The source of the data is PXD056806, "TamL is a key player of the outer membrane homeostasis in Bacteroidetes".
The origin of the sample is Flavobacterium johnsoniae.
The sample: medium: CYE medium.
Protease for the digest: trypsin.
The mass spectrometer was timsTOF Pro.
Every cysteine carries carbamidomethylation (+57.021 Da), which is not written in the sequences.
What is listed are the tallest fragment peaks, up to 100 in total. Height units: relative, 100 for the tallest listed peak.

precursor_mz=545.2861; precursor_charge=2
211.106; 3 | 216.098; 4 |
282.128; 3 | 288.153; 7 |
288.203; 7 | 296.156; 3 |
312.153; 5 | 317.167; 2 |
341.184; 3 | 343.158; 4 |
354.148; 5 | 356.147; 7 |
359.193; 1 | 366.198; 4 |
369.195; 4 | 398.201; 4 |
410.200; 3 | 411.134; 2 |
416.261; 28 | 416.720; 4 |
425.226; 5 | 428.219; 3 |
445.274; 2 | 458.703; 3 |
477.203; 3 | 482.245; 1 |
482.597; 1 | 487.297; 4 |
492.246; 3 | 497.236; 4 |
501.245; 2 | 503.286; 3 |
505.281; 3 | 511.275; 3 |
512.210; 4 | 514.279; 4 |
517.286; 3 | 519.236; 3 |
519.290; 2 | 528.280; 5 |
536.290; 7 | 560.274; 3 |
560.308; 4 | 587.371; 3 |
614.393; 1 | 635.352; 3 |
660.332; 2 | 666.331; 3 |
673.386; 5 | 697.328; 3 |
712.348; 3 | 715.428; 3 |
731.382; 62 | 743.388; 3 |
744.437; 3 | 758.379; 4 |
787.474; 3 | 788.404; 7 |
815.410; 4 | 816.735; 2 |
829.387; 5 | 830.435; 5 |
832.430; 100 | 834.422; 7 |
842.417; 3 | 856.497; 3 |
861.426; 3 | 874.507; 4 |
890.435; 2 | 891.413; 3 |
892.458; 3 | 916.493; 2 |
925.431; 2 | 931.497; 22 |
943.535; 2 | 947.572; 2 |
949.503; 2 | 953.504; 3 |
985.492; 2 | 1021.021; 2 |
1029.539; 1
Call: ASVTWEQIR
Assignment confidence: 98%
PTMs: none
Elemental formula: C48H76N14O15
Share of listed intensity explained: 52%
Cleavages seen: 5 of 8
Protein: Large ribosomal subunit protein uL11 (rplK, A5FIK2)
Residues: 98-106
Taxon: Flavobacterium johnsoniae
Neutral mass: 1088.558 Da
Specificity: one end was not made by the enzyme
Order not fixed by the main ion series: A1-S2, W5-E6, I8-R9
Marked peaks:
  288.153 internal SVT
  288.203 y2
  341.184 b4-H2O
  359.193 b4
  366.198 y5²⁺
  416.261 y3
  416.720 y6²⁺
  528.280 y4-NH3
  731.382 y5
  815.410 y6-NH3
  832.430 y6
  931.497 y7